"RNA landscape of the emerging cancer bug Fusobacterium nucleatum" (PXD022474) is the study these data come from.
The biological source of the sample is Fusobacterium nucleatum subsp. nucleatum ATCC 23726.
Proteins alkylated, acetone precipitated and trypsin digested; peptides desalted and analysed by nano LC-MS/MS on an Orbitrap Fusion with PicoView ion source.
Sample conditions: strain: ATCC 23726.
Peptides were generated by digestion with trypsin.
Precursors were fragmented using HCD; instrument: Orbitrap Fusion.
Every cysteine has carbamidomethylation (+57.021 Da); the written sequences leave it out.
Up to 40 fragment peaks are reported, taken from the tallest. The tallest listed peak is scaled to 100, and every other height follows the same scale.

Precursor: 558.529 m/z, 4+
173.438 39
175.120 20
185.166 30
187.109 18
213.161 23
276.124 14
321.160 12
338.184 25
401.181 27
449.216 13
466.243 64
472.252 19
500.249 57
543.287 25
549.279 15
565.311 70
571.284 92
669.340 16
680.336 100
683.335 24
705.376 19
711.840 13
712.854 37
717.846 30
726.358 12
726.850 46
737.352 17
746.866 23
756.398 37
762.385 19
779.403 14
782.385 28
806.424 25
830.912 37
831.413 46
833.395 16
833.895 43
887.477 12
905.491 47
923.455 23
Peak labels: y1 +R (175.12), y2 +Y (338.18), y3 +Q (466.24), y4 +V (565.31), y5 +D (680.34), y6 +V (779.40), y8 +GS (923.46), y12^2 (746.87), y13^2 +A (782.39), y14^2 +P (830.91), b3 +DRE (401.18), b4 +V (500.25), b5 +A (571.28), b9^2 (549.28), b12^2 +PNG (683.34), b13^2 +S (726.85), b15^2 +VD (833.90), y2-NH3 (321.16), y3-NH3 (449.22), y6-NH3 (762.39), b13-H2O^2 (717.85), a4 (472.25), a5 (543.29), int(SV) (187.11), y14^2 iso1 (831.41)
Rank 1: DREVAPAW[Oxidation]RPNGSVDVQYR (likely)
Neutral mass: 2230.087 Da